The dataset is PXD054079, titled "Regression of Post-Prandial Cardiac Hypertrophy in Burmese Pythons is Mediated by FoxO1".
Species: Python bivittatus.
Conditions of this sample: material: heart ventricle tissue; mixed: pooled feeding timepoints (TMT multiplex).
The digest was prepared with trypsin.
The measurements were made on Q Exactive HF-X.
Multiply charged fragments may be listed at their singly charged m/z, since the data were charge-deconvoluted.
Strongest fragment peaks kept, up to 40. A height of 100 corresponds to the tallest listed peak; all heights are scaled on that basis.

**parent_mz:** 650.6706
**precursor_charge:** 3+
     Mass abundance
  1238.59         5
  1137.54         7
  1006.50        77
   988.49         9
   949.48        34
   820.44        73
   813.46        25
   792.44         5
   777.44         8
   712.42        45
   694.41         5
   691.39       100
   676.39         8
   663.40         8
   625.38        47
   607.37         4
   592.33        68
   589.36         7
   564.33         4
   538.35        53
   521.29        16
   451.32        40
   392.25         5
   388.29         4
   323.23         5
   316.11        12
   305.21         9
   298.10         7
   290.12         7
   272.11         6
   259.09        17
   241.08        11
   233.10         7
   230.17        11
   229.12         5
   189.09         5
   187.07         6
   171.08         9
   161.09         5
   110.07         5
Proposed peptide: [+304.2071]-SEAVEEGMTSSSK[+304.2071] (99%)
Modified residues: a TMTpro tag on the N-terminus and a TMTpro tag on K13
Elemental formula: C68[13C]14H138N16[15N]4O31S
Calculated mass: 1948.9909 Da
Precursor error: -0.5 ppm
Matched intensity: 94%
Cleavages seen: 12 of 12
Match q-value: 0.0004
Protein: A-kinase anchor protein 1, mitochondrial (AKAP1, A0A9F2QA03)
Taxon: Python bivittatus
Neutral mass: 1948.990 Da
Order not fixed by the main ion series: none
Labelled peaks:
* 161.09 = TS-CO internal
* 171.08 = TS-H2O internal
* 187.07 = EG internal
* 189.09 = TS internal
* 229.12 = VE internal
* 233.10 = MT internal
* 241.08 = EE-H2O internal
* 259.09 = EE internal
* 272.11 = GMT-H2O internal
* 290.12 = GMT internal
* 298.10 = EEG-H2O internal
* 305.21 = intact tag
* 316.11 = EEG internal
* 392.25 = b1
* 451.32 = y1
* 521.29 = b2
* 538.35 = y2
* 564.33 = a3
* 592.33 = b3
* 607.37 = y3-H2O
* 625.38 = y3
* 663.40 = a4
* 691.39 = b4
* 694.41 = y4-H2O
* 712.42 = y4
* 792.44 = a5
* 813.46 = y5
* 820.44 = b5
* 949.48 = b6
* 988.49 = b7-H2O
* 1006.50 = b7
* 1137.54 = b8
* 1238.59 = b9